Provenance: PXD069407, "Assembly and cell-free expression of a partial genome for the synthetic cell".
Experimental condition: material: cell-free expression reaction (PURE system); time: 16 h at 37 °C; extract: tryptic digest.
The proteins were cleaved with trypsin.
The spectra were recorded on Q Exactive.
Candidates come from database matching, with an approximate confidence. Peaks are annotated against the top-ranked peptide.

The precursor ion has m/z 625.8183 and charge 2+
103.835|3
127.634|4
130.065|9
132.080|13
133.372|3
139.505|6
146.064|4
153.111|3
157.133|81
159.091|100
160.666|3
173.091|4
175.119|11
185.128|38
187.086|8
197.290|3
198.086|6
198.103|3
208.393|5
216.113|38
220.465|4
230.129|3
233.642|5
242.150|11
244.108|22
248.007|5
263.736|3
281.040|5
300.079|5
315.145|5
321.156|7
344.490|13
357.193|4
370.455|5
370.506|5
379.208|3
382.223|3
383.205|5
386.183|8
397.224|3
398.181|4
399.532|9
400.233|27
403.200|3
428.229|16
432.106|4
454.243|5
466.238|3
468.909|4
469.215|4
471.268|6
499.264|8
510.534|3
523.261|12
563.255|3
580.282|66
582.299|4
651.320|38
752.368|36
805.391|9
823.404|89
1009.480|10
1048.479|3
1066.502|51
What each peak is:
175.119	y1 +R
379.208	y3 +GF
466.238	y4 +S
523.261	y5 +G
580.282	y6 +G
651.320	y7 +A
752.368	y8 +T
823.404	y9 +A
1009.480	y10 +W
1066.502	y11 +G
185.128	b2 +AL
242.150	b3 +G
428.229	b4 +W
499.264	b5 +A
563.255	y6-NH3
805.391	y9-H2O
403.200	y9-H2O^2
582.299	b6-H2O
157.133	a2
400.233	a4
471.268	a5
173.091	internal-AT
216.113	internal-GW-CO
244.108	internal-GW
315.145	internal-GWA
357.193	internal-LGW
159.091	immonium W
Putative peptide: ALGWATAGGSGFR [confident, 99%]
Molecular formula: C56H83N17O16
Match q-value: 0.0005
From protein: Small ribosomal subunit protein uS11 (rpsK, P0A7S1)
Cleavage: one end was not made by the enzyme
Residues the ladder does not order: A1-L2, G11-F12